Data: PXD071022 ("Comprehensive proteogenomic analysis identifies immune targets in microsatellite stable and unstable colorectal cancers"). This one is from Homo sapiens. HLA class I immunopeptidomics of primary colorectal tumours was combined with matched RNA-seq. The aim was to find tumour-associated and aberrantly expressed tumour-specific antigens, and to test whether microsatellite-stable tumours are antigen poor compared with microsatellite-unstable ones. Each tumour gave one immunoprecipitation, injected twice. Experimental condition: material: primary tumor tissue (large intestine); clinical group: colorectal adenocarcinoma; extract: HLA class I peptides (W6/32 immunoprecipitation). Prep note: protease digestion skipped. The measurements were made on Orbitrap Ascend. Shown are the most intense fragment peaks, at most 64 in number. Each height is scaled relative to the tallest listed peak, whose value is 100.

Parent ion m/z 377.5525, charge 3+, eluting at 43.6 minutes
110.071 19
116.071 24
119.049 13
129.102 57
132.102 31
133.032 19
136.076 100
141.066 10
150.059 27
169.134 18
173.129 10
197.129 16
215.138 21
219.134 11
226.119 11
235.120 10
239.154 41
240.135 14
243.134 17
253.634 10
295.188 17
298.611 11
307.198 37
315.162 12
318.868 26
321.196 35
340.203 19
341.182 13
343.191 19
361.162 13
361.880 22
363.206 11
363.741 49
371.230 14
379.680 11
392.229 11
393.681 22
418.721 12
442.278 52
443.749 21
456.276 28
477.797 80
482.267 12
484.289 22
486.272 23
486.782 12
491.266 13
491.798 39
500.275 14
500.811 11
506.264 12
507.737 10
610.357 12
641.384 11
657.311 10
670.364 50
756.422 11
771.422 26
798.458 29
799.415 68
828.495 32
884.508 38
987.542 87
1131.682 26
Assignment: KELEGKINSL
Posterior probability: 90%
PTMs: none
Elemental formula: C49H87N13O17
Monoisotopic mass: 1129.6343 Da
Mass error: +1.2 ppm
Share of listed intensity explained: 11%
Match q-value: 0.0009
Protein: GRIP and coiled-coil domain-containing protein 2 (GCC2, Q8IWJ2)
Protein positions: 583-592
What each peak is: 132.10 [y1]; 219.13 [y2]; 240.14 [b2-H2O]; 315.16 [y3-H2O]; 343.19 [b6²⁺]; 371.23 [b3]; 482.27 [b4-H2O]; 491.27 [b9-H2O²⁺]; 500.28 [b4]; 798.46 [b7]